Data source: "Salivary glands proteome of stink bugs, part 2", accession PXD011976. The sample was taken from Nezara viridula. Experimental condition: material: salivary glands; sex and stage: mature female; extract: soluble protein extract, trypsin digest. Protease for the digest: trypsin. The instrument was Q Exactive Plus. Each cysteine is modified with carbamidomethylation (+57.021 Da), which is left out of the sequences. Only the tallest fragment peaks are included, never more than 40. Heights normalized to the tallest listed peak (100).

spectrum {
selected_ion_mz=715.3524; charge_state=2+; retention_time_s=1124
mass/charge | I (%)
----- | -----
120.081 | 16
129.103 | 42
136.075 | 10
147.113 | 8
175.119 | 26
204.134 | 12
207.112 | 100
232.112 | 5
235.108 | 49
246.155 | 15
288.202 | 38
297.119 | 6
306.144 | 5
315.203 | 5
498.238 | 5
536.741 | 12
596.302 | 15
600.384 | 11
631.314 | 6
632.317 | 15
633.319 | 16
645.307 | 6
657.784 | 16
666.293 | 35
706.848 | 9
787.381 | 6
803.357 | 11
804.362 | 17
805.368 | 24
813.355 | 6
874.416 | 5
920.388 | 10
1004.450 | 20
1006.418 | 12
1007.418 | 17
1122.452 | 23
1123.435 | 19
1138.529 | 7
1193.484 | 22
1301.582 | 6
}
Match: KYNDEAITAGYGK
Posterior probability: 90%
Modified residues: none
Precursor mass error: +1.2 ppm
Explained intensity: 16%
From protein: Uncharacterized protein (NEZAVI_LOCUS235, A0A9P0GWJ9)
Protein positions: 637-649
Protein's organism: Nezara viridula
Measured neutral mass: 1428.690 Da
Stretches of unproven order: N3-I7, T8-Y11
Annotated peaks:
y1 147.113
y2 204.134
y6 596.302
y11 1138.529
y12 1301.582
y1-H2O 129.103
precursor-NH3 2+ 706.848
Y immonium 136.075